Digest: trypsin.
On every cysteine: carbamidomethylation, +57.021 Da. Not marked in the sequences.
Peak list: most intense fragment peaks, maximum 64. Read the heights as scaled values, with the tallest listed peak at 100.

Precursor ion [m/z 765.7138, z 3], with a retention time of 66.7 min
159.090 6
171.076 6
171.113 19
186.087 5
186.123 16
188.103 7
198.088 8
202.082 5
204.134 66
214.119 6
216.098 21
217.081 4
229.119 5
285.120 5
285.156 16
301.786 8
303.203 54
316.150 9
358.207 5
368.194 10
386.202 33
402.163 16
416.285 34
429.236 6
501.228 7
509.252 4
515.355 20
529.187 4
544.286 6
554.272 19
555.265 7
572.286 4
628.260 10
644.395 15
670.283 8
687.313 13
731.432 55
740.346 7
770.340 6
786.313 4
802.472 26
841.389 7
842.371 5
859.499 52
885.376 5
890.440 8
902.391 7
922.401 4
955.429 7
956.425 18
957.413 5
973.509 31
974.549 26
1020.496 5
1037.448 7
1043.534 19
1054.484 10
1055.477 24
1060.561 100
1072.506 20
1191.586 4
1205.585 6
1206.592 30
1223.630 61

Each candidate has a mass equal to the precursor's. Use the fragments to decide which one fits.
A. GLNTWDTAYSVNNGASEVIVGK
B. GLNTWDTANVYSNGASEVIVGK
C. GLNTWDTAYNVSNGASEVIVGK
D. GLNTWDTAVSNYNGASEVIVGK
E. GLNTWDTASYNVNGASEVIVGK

Best fit: B
In terms of matched b and y ions, the counts are 14 for A, 16 for B, 14 for C, 13 for D and 13 for E.

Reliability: very high
Peak assignments: [(204.134, "y2"), (303.203, "y3"), (416.285, "y4"), (515.355, "y5"), (644.395, "y6"), (731.432, "y7"), (802.472, "y8"), (859.499, "y9"), (1060.561, "y11"), (1223.630, "y12"), (171.113, "b2"), (285.156, "b3"), (386.202, "b4"), (572.286, "b5"), (687.313, "b6"), (1072.506, "b10"), (186.123, "y2-H2O"), (1043.534, "y11-NH3"), (1206.592, "y12-NH3"), (368.194, "b4-H2O"), (554.272, "b5-H2O"), (555.265, "b5-NH3"), (670.283, "b6-NH3"), (770.340, "b7-H2O"), (841.389, "b8-H2O"), (842.371, "b8-NH3"), (955.429, "b9-H2O"), (956.425, "b9-NH3"), (1054.484, "b10-H2O"), (1055.477, "b10-NH3"), (358.207, "a4"), (544.286, "a5"), (186.087, "internal AN"), (188.103, "internal NT-CO"), (198.088, "internal NT-H2O"), (202.082, "internal SN"), (214.119, "internal NV"), (216.098, "internal NT"), (217.081, "internal DT"), (229.119, "internal EV"), (316.150, "internal SEV"), (402.163, "internal DTAN"), (429.236, "internal SEVI"), (159.090, "Imm-W")]